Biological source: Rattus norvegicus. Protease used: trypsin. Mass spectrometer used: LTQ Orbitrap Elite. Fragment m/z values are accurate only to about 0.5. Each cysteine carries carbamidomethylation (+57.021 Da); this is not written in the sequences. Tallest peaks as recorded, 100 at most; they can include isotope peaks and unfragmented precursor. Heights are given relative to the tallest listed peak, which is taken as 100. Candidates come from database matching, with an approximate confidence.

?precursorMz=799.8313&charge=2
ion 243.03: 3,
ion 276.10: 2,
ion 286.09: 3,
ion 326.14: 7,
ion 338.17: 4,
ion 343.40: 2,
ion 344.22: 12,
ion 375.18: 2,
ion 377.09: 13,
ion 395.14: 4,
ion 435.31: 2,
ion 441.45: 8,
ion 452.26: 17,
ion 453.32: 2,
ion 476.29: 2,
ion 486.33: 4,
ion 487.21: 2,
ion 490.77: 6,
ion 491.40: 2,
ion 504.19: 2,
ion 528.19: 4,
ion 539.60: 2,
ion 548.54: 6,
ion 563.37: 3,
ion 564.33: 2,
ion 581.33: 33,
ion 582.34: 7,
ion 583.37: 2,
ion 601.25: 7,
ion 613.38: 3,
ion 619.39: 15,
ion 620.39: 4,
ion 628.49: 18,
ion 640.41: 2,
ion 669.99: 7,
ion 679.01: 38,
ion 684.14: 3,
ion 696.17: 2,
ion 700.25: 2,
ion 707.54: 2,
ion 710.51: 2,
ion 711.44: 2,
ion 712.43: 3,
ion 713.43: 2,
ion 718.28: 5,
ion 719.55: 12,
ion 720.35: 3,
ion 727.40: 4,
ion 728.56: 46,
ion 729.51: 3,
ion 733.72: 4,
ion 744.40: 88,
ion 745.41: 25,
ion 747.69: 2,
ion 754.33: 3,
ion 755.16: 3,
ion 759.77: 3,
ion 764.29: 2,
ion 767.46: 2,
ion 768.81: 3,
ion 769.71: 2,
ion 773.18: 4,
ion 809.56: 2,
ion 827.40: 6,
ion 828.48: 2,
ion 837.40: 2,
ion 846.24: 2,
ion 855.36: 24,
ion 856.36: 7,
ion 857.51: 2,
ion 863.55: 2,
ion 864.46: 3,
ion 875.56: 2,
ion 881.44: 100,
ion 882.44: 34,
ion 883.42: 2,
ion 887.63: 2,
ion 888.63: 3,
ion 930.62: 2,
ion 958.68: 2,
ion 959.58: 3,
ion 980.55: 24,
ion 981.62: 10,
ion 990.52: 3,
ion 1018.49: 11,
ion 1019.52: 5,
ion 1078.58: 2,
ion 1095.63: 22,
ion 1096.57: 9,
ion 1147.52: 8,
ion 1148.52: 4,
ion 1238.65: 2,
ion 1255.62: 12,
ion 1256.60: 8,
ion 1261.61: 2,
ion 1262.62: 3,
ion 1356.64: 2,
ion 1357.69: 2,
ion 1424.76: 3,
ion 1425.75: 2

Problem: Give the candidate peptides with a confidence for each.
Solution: [Formyl]-DVTCDVHYENYR (90%)

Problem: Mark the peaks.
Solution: 338.17 y2, 452.26 y3, 581.33 y4, 744.40 y5, 881.44 y6, 441.45 y6^2+, 980.55 y7, 490.77 y7^2+, 1095.63 y8, 1255.62 y9, 628.49 y9^2+, 679.01 y10^2+, 728.56 y11^2+, 243.03 b2, 344.22 b3, 718.28 b6, 855.36 b7, 1018.49 b8, 1147.52 b9, 1261.61 b10, 1424.76 b11, 563.37 y4-H2O, 727.40 y5-NH3, 863.55 y6-H2O, 864.46 y6-NH3, 719.55 y11-H2O^2+, 326.14 b3-H2O, 486.33 b4-H2O, 601.25 b5-H2O, 700.25 b6-H2O, 837.40 b7-H2O, 827.40 a7, 990.52 a8, 619.39 b5 or y9-H2O^2+, 453.32 y3 13C, 487.21 b4-H2O 13C, 582.34 y4 13C, 745.41 y5 13C, 856.36 b7 13C, 882.44 y6 13C, 981.62 y7 13C, 1019.52 b8 13C, 1096.57 y8 13C, 1148.52 b9 13C, 1256.60 y9 13C, 1425.75 b11 13C

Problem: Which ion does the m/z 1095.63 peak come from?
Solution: m/z: 1095.63 | Ion: y8 | Description: the last 8 residues (DVHYENYR), charge 1+

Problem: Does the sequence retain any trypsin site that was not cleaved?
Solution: It has none.